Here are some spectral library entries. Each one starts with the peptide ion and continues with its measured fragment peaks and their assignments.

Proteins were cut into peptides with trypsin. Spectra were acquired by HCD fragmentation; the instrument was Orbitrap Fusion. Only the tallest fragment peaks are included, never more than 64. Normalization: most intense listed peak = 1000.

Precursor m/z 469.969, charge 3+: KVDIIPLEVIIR
```text
[126.091,49]
[129.101,124]
[133.085,41]
[136.075,69]
[141.101,34]
[143.117,32]
[147.112,43]
[156.112,35]
[158.091,49] "y1-NH3"
[169.096,69]
[173.127,86]
[173.459,106]
[175.118,461] "y1"
[183.112,62]
[183.148,475]
[185.164,60] "int(VI-CO)"
[187.143,138]
[197.163,43]
[199.179,50] "int(II-CO)"
[200.175,34] "a2"
[201.122,149] "int(DI-CO)"
[202.081,34]
[211.143,182] "b2-NH3"
[213.158,47] "int(VI)"
[215.137,80] "int(LE-CO)"
[227.174,34] "int(II)"
[228.169,47] "b2"
[228.649,42]
[229.117,82] "int(DI)"
[243.132,53] "int(LE)"
[271.175,181] "y2-NH3"
[282.180,40]
[284.159,103]
[288.201,356] "y2"
[299.242,41]
[315.163,32]
[327.236,35]
[339.200,44]
[340.184,170] "int(PLE)"
[342.200,144] "int(DII)"
[357.211,76]
[359.238,83]
[384.258,53] "y3-NH3"
[398.200,33]
[401.284,502] "y3"
[416.210,31]
[420.267,33] "y7^2+"
[424.289,32]
[439.258,86]
[441.268,42] "int(VDII)"
[442.299,78]
[456.289,505]
[500.352,634] "y4"
[541.367,185] "a5"
[569.362,1000] "b5"
[611.383,112] "y5-H2O"
[629.393,853] "y5"
[666.413,63] "b6"
[670.419,146]
[671.422,172]
[742.476,227] "y6"
[779.496,121] "b7"
[839.527,222] "y7"
[908.536,61] "b8"
```
Assignment confidence: confident

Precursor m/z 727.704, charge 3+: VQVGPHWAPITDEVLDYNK
```text
[159.092,527] "imm(W)"
[173.129,260]
[173.467,333]
[175.119,362]
[183.149,407]
[185.165,282]
[186.124,211]
[199.181,302]
[200.139,236] "a2"
[201.123,533]
[211.108,298] "b2-NH3"
[211.144,252]
[212.103,341]
[215.139,362]
[217.082,322]
[227.175,233]
[228.134,1000] "b2"
[229.118,214]
[231.098,598]
[233.165,344]
[245.077,254]
[249.160,217]
[261.157,452] "y2"
[298.140,371]
[325.188,211]
[344.182,426]
[345.105,458]
[346.140,418]
[424.220,400] "y3"
[440.178,239]
[486.757,309] "b9^2+"
[539.247,491] "y4"
[561.307,253]
[648.326,263]
[652.331,730] "y5"
[691.701,280]
[725.376,803]
[729.873,215]
[751.398,486] "y6"
[804.419,203] "b7"
[850.505,226]
[857.963,314]
[858.461,485]
[862.425,221] "y7-H2O"
[864.433,269]
[875.452,921] "b8"
[880.443,343] "y7"
[905.483,467]
[935.470,275]
[936.472,392]
[945.534,297]
[968.552,251]
[977.488,292] "y17^2+"
[981.547,327]
[995.470,615] "y8"
[998.423,957]
[1006.500,347]
[1007.507,753]
[1085.591,436] "b10"
[1096.516,854] "y9"
[1106.575,258]
[1111.515,246]
[1175.548,281]
[1306.654,323] "y11"
```
Assignment confidence: confident

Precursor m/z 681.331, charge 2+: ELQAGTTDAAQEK
```text
[129.066,78] "int(AG)"
[129.102,118] "y1-H2O"
[130.086,63] "y1-NH3"
[131.082,51]
[147.113,121] "y1"
[155.082,75]
[172.108,72] "int(QA-CO)"
[173.464,98]
[183.076,49]
[185.165,111]
[197.128,403]
[200.103,138] "int(QA)"
[207.113,73]
[213.160,61]
[215.139,591] "a2"
[225.123,328] "b2-H2O"
[235.108,95]
[242.150,176] "int(LQ)"
[243.134,121] "b2"
[244.166,57]
[258.109,58] "int(QE)"
[258.145,95] "y2-H2O"
[276.156,128] "y2"
[280.129,68]
[323.135,52]
[325.187,55]
[333.177,69]
[341.146,93]
[341.182,53]
[348.191,56]
[353.182,875] "b3-H2O"
[367.161,51]
[368.157,66]
[371.193,258] "b3"
[386.167,96] "int(DAAQ)"
[386.203,90] "y3-H2O"
[387.188,134] "y3-NH3"
[404.214,152] "y3"
[424.183,66]
[424.219,132] "b4-H2O"
[442.230,52] "b4"
[457.251,76]
[475.251,229] "y4"
[481.241,56] "b5-H2O"
[499.215,54]
[515.224,90]
[533.236,115]
[542.257,68]
[546.288,315] "y5"
[551.262,344] "y11-H2O^2+"
[661.315,257] "y6"
[683.300,91]
[762.362,355] "y7"
[816.377,85] "b8"
[863.409,260] "y8"
[902.419,148] "y9-H2O"
[919.429,65]
[920.431,1000] "y9"
[973.456,141] "y10-H2O"
[986.481,64]
[991.467,923] "y10"
[1102.500,174] "y11-NH3"
[1119.526,121] "y11"
[1149.518,101]
```
Assignment confidence: confident

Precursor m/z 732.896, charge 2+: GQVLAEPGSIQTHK
```text
[126.091,41]
[129.065,71]
[129.101,84] "y1-H2O"
[136.075,61]
[141.065,38]
[147.112,62] "y1"
[157.132,37] "int(LA-CO)"
[169.060,219] "b2-NH3"
[173.465,52]
[175.118,62]
[185.127,92] "int(LA)"
[185.164,82] "int(VL-CO)"
[186.086,1000] "b2"
[201.086,71] "int(AE)"
[212.102,35]
[213.158,112] "int(VL)"
[228.133,38] "int(QV)"
[239.112,50] "int(TH)"
[240.133,56]
[257.123,74]
[266.160,41] "y2-H2O"
[284.170,66] "y2"
[284.195,86] "int(VLA)"
[285.154,731] "b3"
[297.118,34]
[299.170,36]
[311.169,53]
[314.169,53] "int(LAE)"
[315.128,47]
[353.216,49]
[356.191,74]
[370.207,42]
[370.243,35] "a4"
[385.217,97] "y3"
[386.165,40]
[396.185,34]
[398.237,72] "b4"
[424.253,67]
[434.235,132] "y8^2+"
[441.279,38] "a5"
[452.249,34] "b5-NH3"
[469.274,65] "b5"
[483.254,49] "int(PGSIQ)"
[485.233,43]
[489.751,54] "y9-H2O^2+"
[495.264,34] "y4-H2O"
[499.247,32]
[513.275,61] "y4"
[553.294,47]
[566.290,38]
[570.323,33] "a6"
[584.299,43] "int(PGSIQT)"
[598.315,38] "b6"
[721.358,72]
[730.369,39]
[739.370,48]
[770.411,43] "y7"
[849.452,76] "y8-H2O"
[867.462,869] "y8"
[978.492,110] "y9-H2O"
[996.503,113] "y9"
[1067.540,246] "y10"
[1180.621,133] "y11"
[1279.690,44] "y12"
```
Assignment confidence: confident

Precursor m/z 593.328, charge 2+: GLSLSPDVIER
```text
[110.071,109]
[120.080,410]
[126.091,319]
[129.101,381]
[130.085,116]
[136.075,541]
[141.101,65]
[143.117,552] "a2"
[147.112,260]
[157.133,151]
[159.076,96]
[159.091,106]
[171.112,349] "b2"
[173.091,147]
[173.127,329] "int(LS-CO)"
[173.463,68]
[175.118,280] "y1"
[183.112,74] "int(LS-H2O)"
[185.127,153]
[185.164,126] "int(VI-CO)"
[187.070,63]
[187.106,98]
[187.143,103]
[197.127,70]
[199.179,112]
[200.138,110]
[201.086,112]
[201.122,344] "int(LS)"
[213.158,74] "int(VI)"
[215.138,203] "int(IE-CO)"
[227.174,65]
[228.133,188]
[229.117,67]
[230.112,80]
[233.163,99]
[240.133,300] "b3-H2O"
[243.132,84] "int(IE)"
[244.164,82]
[249.158,171]
[258.143,442] "b3"
[263.137,71]
[288.154,112] "int(SLS)"
[313.185,77]
[325.222,109]
[327.165,115]
[353.217,144] "b4-H2O"
[354.740,68]
[355.068,122]
[364.698,145] "y6^2+"
[408.214,97] "y7^2+"
[417.243,68] "y3"
[440.248,87] "b5-H2O"
[516.311,197] "y4"
[631.336,75] "y5"
[633.310,65]
[704.378,79]
[728.389,1000] "y6"
[744.397,80]
[815.420,893] "y7"
[847.462,76]
[928.503,219] "y8"
[1015.534,309] "y9"
[1055.577,106]
[1056.579,136]
```
Assignment confidence: confident